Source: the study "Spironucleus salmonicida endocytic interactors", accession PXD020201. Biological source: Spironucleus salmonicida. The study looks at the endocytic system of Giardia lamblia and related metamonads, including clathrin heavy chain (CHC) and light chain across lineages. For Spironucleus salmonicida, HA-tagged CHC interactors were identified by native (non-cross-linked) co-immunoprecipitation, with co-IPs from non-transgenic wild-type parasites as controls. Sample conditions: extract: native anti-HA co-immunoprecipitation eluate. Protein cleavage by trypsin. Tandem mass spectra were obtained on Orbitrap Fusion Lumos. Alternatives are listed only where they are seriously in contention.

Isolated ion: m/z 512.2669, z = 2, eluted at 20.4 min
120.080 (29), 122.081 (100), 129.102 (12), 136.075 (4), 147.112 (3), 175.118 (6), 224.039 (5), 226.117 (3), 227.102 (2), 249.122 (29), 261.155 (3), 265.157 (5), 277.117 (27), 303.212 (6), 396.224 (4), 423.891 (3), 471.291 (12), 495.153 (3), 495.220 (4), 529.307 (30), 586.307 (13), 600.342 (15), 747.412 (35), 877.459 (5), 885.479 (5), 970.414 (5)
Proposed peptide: FEFAPEKR (confident)
Formula: C48H70N12O13 | Precursor error: +0.7 ppm | Matched intensity: 52% | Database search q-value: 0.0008 | Taxon: Spironucleus salmonicida | Neutral mass: 1022.519 Da | Order not shown by the fragments: F1-E2, P5-E6
Identified fragments: {"175.118": "y1", "303.212": "y2", "529.307": "y4", "265.157": "y4^2", "600.342": "y5", "747.412": "y6", "277.117": "b2", "495.220": "b4", "249.122": "a2", "227.102": "internal-PE", "120.080": "F immonium"}